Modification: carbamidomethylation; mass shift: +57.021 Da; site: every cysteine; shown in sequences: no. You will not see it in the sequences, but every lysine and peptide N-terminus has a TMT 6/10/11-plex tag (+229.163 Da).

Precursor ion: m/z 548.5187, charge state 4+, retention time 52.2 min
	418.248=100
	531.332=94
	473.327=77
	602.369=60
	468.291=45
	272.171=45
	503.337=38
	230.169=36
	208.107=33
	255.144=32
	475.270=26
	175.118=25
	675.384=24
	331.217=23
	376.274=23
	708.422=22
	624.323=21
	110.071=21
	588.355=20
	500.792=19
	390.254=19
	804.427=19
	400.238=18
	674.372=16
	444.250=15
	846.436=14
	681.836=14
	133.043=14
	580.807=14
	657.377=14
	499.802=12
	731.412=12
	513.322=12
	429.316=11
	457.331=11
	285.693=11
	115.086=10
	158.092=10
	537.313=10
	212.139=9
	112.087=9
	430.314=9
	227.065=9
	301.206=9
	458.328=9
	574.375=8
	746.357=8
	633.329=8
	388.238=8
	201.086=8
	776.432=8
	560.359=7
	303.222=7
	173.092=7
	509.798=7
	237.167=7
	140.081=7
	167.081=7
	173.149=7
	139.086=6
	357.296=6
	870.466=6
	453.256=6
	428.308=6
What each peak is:
Imm-H	110.071
Imm-R-NH3	112.087
Imm-C(cam)	133.043
y1-NH3	158.092
int(AE-CO)	173.092
y1	175.118
int(AE)	201.086
cleaved tag	230.169
y2-NH3	255.144
y2	272.171
a1	303.222
b1	331.217
a2	390.254
b2-H2O	400.238
b2	418.248
y8-H3PO4++	444.250
y4	468.291
y9-H3PO4++	500.792
a3	503.337
b3-H2O	513.322
b3	531.332
y5-H3PO4	537.313
a4	574.375
y10-H3PO4++	580.807
b4	602.369
y11-H3PO4++	624.323
y6-H3PO4	674.372
y12-H3PO4++	681.836
b5	731.412
y13-H3PO4++	746.357
b6	846.436
Likeliest peptide: TSLAEDSCLGRHS[Phospho]PVPR
Confidence: 99%
PTMs: phosphorylation on S13
Calculated mass: 2190.0456 Da
Precursor mass error: +0.1 ppm
Intensity explained: 63%
Backbone bonds with an ion: 9 of 16
Protein's organism: Homo sapiens

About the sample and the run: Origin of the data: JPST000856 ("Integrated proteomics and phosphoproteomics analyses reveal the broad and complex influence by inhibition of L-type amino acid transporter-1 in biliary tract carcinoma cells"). Organism: Homo sapiens. Sample details: strain: HuCCT1; material: biliary tract cancer cells; extract: IMAC phosphopeptide enrichment. Proteolysis: trypsin. Instrument | Q Exactive.